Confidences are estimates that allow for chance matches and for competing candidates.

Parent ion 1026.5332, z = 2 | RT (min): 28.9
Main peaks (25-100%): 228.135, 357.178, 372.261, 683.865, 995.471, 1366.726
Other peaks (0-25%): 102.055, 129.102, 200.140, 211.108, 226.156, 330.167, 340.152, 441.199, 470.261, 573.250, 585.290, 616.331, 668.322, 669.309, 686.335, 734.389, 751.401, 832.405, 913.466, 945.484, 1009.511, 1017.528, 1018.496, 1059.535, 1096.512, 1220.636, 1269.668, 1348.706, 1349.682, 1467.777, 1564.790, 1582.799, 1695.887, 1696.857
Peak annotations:
| m/z | ion |
|---|---|
| 372.261 | y(3) |
| 616.331 | y(5) |
| 832.405 | y(7) |
| 945.484 | y(8) |
| 1059.535 | y(9) |
| 1269.668 | y(11) |
| 1366.726 | y(12) |
| 683.865 | y(12)++ |
| 1467.777 | y(13) |
| 734.389 | y(13)++ |
| 1582.799 | y(14) |
| 1695.887 | y(15) |
| 228.135 | b(2) |
| 357.178 | b(3) |
| 470.261 | b(4) |
| 585.290 | b(5) |
| 686.335 | b(6) |
| 129.102 | y(1)-H2O |
| 1348.706 | y(12)-H2O |
| 1564.790 | y(14)-H2O |
| 211.108 | b(2)-NH3 |
| 340.152 | b(3)-NH3 |
| 668.322 | b(6)-H2O |
| 669.309 | b(6)-NH3 |
| 200.140 | a(2) |
| 1017.528 | prec-H2O++ |
| 226.156 | internal PK |
| 330.167 | internal IDT |
| 102.055 | imm(E) |
Putative peptide: NLEIDTPPLNITDEDPKK
Certainty: almost certain
Modifications: none
Elemental formula: C89H146N22O33
Monoisotopic mass: 2051.0423 Da
Precursor error: +4.7 ppm
Share of listed intensity explained: 85%
Protein: Conserved hypothetical archaeal protein (MMP0312, Q6M0F9)
Taxon: Methanococcus maripaludis
Neutral mass: 2051.052 Da
Order taken from the database: N1-L2, P8-L9, T12-D13, E14-D15, P16-K18

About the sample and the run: Species in the dataset: Nitratidesulfovibrio vulgaris str. Hildenborough and Methanococcus maripaludis S2. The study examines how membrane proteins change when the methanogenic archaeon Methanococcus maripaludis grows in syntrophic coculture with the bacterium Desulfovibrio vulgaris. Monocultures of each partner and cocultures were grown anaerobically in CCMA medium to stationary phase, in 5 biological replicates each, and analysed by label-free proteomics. Sample details: treatment: monoculture; material: whole cells; medium: CCMA medium, anaerobic, 37 °C; time: stationary phase. Cleavage enzyme: trypsin. Fragmentation by HCD; spectra measured on Orbitrap Exploris 480.